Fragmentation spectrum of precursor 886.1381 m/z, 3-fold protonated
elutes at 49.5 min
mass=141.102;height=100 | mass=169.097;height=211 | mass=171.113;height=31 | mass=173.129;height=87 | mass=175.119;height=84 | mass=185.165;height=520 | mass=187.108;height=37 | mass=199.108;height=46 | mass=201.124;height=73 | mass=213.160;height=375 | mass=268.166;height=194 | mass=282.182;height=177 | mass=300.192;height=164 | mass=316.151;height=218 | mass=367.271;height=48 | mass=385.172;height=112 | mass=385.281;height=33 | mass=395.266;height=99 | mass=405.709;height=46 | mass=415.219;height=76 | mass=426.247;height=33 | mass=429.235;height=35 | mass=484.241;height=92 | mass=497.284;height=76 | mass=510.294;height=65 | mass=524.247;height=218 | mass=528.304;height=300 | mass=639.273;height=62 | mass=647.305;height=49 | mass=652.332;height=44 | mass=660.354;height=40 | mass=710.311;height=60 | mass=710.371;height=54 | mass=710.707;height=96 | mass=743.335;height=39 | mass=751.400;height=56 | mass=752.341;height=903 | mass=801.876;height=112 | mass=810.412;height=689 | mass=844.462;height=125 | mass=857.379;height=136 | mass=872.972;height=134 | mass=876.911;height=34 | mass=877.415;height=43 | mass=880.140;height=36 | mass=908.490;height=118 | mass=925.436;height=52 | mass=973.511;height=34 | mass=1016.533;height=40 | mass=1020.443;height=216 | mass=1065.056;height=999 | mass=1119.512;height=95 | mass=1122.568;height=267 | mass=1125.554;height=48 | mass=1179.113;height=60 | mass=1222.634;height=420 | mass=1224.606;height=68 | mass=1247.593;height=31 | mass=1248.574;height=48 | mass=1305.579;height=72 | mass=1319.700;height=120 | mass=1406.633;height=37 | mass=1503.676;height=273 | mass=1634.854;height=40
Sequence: IVSLDPSEAGPPRYLGDRYKFYL
Confidence: strong
Modifications: none
Elemental formula: C124H186N30O35
Theoretical neutral mass: 2655.3697 Da
From protein: Signaling lymphocytic activation molecule (SLAMF1, Q13291)
Taxon: Homo sapiens
Precursor neutral mass: 2655.392 Da
Residues whose order the peaks leave open: I1-V2, S7-E8, P11-R13, Y14-L23
Annotation: 169.10 is internal VS-H2O; 171.11 is internal LG; 173.13 is internal SL-CO; 185.17 is a(2)+; 187.11 is internal VS; 201.12 is internal SL; 213.16 is b(2)+; 282.18 is b(3)-H2O+; 300.19 is b(3)+; 316.15 is internal SLD; 395.27 is b(4)-H2O+; 510.29 is b(5)-H2O+; 528.30 is b(5)+; 660.35 is b(13)++; 844.46 is y(13)++; 872.97 is y(14)++; 880.14 is p-H2O+++; 908.49 is y(15)++; 1016.53 is y(17)++; 1065.06 is y(18)++; 1122.57 is y(19)++; 1179.11 is y(20)++; 1222.63 is y(21)++; 1319.70 is b(13)+; 1634.85 is b(16)-H2O+

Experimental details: Species of origin: Homo sapiens. How were the ions fragmented? By HCD.